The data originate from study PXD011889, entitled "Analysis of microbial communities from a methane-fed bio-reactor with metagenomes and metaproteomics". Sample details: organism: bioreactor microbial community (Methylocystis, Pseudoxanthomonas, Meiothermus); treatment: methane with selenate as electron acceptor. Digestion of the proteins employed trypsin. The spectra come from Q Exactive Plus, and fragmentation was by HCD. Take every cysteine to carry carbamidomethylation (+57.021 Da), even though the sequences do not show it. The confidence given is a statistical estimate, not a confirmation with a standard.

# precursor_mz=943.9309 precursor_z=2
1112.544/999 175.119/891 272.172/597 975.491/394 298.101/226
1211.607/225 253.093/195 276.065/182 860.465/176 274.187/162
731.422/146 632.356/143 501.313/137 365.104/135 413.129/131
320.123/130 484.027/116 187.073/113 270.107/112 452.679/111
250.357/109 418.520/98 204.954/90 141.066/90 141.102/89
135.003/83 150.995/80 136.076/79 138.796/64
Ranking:
1) EGEDSSAVHDEVMQVVR, 99%
PTMs: none; From protein: Chaperone protein ClpB (clpB, A0A9W6GSE5); Residues: 731-747; Observed mass: 1885.847 Da; Peptide ends: one end was not made by the enzyme
Assignments: 175.119 [y1] | 187.073 [b2] | 253.093 [internal-HD] | 274.187 [y2] | 298.101 [b3-H2O] | 413.129 [b4-H2O] | 501.313 [y4] | 632.356 [y5] | 731.422 [y6] | 860.465 [y7] | 975.491 [y8] | 1112.544 [y9] | 1211.607 [y10]